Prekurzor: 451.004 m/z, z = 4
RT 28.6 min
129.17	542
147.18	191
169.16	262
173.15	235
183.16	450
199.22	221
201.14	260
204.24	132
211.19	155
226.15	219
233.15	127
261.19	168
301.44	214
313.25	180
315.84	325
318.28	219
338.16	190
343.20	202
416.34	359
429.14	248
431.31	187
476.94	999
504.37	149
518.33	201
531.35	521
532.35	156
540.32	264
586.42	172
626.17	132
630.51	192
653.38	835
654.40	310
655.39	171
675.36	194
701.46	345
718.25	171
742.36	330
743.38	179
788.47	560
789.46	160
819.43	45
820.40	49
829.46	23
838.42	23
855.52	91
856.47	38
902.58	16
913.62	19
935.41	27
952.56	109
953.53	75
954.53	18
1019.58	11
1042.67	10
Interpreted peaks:
y9++	476.94
b7	653.38
b2 or y1-H2O	129.17
b9-H2O++	416.34
y7	742.36
b7 13C	654.40
b6	540.32
y3	318.28
y5	518.33
y1	147.18
y4	431.31
y7 13C	743.38
y6	655.39
y2	204.24
y9	952.56
y8	855.52
y9 13C	953.53
y8 13C	856.47
y8-NH3	838.42
b11-NH3	1042.67
Best match: GAAPKDIPVPLSHSINGK [near certain, 99%]
PTMs: none | Chemical formula: C80H133N23O24 | Share of listed intensity explained: 45% | Backbone bonds with an ion: 11 of 17 | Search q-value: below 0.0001 | Source protein: Genetic suppressor element 1 (Gse1, Q3U3C9) | Precursor neutral mass: 1799.987 Da

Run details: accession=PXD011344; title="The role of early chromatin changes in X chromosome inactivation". Organism of origin: Mus musculus. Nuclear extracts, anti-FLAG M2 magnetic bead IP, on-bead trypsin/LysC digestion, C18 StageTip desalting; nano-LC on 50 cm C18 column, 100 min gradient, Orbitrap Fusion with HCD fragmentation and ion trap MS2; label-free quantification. The sample: strain: TX1072 female embryonic stem cell line or derived clone; material: embryonic stem cell nuclear extract; extract: anti-FLAG immunoprecipitation, on-bead digest. The peptides come from proteins digested with trypsin. These are HCD spectra acquired on Orbitrap Fusion. Fragment m/z values are accurate only to about 0.5.